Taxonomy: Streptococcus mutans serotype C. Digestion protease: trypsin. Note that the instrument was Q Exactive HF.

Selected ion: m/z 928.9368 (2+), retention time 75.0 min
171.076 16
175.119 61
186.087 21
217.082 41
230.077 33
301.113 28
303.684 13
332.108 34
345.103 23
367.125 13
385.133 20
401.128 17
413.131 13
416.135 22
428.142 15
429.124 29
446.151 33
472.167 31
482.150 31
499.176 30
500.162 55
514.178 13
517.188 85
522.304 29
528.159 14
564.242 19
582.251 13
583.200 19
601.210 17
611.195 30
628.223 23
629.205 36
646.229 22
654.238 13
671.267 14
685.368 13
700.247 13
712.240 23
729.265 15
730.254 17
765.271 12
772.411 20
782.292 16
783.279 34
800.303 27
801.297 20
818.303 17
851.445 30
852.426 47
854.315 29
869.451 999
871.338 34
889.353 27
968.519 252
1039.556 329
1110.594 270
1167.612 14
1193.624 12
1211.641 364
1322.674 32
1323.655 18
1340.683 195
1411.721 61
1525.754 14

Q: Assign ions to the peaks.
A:
- y1 +R, 175.119
- y4 +SFI, 522.304
- y5 +Y, 685.368
- y7 +PS, 869.451
- y8 +V, 968.519
- y9 +A, 1039.556
- y10 +A, 1110.594
- y11 +T, 1211.641
- y12 +E, 1340.683
- y13 +A, 1411.721
- y14 +N, 1525.754
- b2 +TD, 217.082
- b3 +D, 332.108
- b4 +N, 446.151
- b5 +A, 517.188
- b6 +E, 646.229
- b9 +TAA, 889.353
- y7-H2O, 851.445
- y7-NH3, 852.426
- y11-H2O, 1193.624
- y12-H2O, 1322.674
- y12-NH3, 1323.655
- b4-H2O, 428.142
- b4-NH3, 429.124
- b5-H2O, 499.176
- b5-NH3, 500.162
- b6-H2O, 628.223
- b6-NH3, 629.205
- b7-H2O, 729.265
- b7-NH3, 730.254
- b8-H2O, 800.303
- b8-NH3, 801.297
- b9-H2O, 871.338
- int. NA, 186.087
- int. DN, 230.077
- int. DNA, 301.113
- int. DDN, 345.103
- int. PSYSF, 582.251

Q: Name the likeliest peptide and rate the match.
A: {"TDDNAETAAVPSYSFIR": "almost certain"}

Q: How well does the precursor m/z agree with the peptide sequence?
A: The calculated m/z comes out at 928.9367, for an error of +0.1 ppm.

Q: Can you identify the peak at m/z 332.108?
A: m/z 332.108 is due to b3, that is, the first 3 residues (TDD), charge 1+.

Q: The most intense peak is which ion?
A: Peak m/z 869.451 -> y7: the last 7 residues (PSYSFIR), charge 1+.

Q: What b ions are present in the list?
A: b2, b3, b4, b5, b6 and b9.